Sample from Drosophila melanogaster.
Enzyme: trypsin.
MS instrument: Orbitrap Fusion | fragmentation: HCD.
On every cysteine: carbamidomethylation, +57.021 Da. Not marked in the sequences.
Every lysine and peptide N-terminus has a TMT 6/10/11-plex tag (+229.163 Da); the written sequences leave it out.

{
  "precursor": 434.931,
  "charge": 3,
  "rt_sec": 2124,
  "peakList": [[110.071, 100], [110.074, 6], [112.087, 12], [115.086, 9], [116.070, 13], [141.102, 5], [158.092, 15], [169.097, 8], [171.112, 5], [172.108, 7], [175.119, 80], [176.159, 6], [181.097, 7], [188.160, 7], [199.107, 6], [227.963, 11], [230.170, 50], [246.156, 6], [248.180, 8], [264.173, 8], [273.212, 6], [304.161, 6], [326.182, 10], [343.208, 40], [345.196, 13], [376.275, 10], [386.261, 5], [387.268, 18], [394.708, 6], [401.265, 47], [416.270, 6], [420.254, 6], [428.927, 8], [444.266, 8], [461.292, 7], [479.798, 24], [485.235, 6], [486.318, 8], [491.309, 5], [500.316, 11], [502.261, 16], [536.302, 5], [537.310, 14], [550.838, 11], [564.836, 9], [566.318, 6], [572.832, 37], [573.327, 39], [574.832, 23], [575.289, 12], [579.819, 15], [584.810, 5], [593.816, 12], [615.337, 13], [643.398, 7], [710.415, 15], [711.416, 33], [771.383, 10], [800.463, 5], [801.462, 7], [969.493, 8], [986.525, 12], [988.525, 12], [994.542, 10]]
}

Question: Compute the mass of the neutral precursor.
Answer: Using (m/z − 1.00728) × 3, the mass is 1301.771 Da.

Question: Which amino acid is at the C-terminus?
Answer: Arginine (R)

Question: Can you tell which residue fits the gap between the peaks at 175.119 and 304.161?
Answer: Spacing 129.042 -> glutamate (E), residue mass 129.043.

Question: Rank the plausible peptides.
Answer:
1. DVKPTER (95%)

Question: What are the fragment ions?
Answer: y1 = 175.119, intact tag = 230.170, b3++ = 401.265, y6++ = 479.798, y4 = 502.261, y1-NH3 = 158.092, b1 = 345.196, Imm-R-NH3 = 112.087, b5++ = 500.316, b6++ = 564.836, p-H2O+++ = 428.927, b2 = 444.266, y4-NH3 = 485.235, y2 = 304.161, a2 = 416.270, b5-H2O++ = 491.309

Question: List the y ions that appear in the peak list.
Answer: y1, y2, y4 and y6.

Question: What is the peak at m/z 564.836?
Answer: The signal at m/z 564.836 is annotated b6++: the first 6 residues (DVKPTE), charge 2+.